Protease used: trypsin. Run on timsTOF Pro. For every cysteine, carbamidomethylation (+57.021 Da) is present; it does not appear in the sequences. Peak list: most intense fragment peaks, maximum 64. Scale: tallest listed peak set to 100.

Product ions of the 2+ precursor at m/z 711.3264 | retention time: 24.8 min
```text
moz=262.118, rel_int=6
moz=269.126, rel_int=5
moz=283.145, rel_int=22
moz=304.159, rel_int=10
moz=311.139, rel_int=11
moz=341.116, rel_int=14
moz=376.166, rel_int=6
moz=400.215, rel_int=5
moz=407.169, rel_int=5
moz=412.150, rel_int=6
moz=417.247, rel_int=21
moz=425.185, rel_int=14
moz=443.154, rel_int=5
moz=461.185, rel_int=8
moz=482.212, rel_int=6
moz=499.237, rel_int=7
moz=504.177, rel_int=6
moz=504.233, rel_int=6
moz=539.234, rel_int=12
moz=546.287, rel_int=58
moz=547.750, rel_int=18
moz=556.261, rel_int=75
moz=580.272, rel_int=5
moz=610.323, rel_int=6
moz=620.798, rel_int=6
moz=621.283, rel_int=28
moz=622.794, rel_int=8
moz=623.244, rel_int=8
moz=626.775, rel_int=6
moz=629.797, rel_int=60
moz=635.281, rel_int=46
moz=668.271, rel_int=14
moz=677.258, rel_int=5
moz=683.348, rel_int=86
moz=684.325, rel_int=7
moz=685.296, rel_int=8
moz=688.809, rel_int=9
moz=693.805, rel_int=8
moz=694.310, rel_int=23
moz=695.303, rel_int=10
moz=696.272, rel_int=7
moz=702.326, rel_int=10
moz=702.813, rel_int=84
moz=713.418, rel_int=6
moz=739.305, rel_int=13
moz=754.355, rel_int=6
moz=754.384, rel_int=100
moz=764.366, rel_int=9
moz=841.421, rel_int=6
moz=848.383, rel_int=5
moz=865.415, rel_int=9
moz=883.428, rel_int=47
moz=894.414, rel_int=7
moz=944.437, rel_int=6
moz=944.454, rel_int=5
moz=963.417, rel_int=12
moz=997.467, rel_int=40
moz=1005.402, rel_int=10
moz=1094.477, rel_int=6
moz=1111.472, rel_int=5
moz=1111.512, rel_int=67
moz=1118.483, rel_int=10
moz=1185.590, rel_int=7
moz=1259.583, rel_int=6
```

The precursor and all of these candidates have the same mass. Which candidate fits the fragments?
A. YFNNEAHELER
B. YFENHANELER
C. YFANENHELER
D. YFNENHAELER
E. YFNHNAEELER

Candidate A, YFNNEAHELER.

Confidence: very strong, 99%
Assignments: 304.159 (y2), 417.247 (y3), 546.287 (y4), 683.348 (y5), 754.384 (y6), 883.428 (y7), 997.467 (y8), 499.237 (y8^2+), 1111.512 (y9), 556.261 (y9^2+), 629.797 (y10^2+), 311.139 (b2), 425.185 (b3), 539.234 (b4), 668.271 (b5), 739.305 (b6), 1005.402 (b8), 1118.483 (b9), 400.215 (y3-NH3), 865.415 (y7-H2O), 1094.477 (y9-NH3), 547.750 (y9-NH3^2+), 620.798 (y10-H2O^2+), 621.283 (y10-NH3^2+), 407.169 (b3-H2O), 283.145 (a2), 702.326 (precursor-H2O^2+), 702.813 (precursor-NH3^2+), 262.118 (int(FN))